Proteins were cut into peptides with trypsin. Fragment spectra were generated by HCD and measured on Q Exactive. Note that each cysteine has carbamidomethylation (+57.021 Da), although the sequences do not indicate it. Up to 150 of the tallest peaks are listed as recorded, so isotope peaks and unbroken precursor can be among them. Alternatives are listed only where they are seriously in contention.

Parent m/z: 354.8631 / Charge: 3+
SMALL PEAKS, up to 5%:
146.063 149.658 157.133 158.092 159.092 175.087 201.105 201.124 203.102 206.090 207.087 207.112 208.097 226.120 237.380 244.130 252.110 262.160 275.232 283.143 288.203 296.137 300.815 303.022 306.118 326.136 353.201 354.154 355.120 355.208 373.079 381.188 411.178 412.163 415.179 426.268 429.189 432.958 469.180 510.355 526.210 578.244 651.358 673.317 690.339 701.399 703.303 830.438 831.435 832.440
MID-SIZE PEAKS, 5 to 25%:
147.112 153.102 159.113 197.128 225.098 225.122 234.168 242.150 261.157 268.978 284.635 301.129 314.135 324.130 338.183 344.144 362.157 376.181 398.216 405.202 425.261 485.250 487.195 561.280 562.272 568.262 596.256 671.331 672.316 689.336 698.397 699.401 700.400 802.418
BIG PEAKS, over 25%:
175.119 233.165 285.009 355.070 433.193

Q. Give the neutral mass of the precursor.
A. That works out to 1061.567 Da: (m/z − 1.00728) × 3.

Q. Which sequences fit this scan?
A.
* LFLQYHNK [99%]

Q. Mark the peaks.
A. 233.17 (a2+); 261.16 (b2+); 561.28 (y4+); 689.34 (y5+); 672.32 (y5-NH3+); 398.22 (y3+); 147.11 (y1+); 234.17 (a2+ isotope); 802.42 (b6+); 690.34 (y5+ isotope); 673.32 (y5-NH3+ isotope); 244.13 (y2-NH3+); 429.19 (internal-QYH); 381.19 (y3-NH3+); 262.16 (b2+ isotope)

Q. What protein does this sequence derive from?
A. Haloacid dehalogenase like hydrolase domain containing 5 (Hdhd5, D3ZQB6), residues 167 to 174.

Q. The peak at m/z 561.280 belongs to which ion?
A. Ion: y4+. m/z: 561.280. Corresponds to the last 4 residues (YHNK), charge 1+.

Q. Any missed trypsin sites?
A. None were missed.

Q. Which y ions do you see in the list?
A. y1, y3, y4 and y5.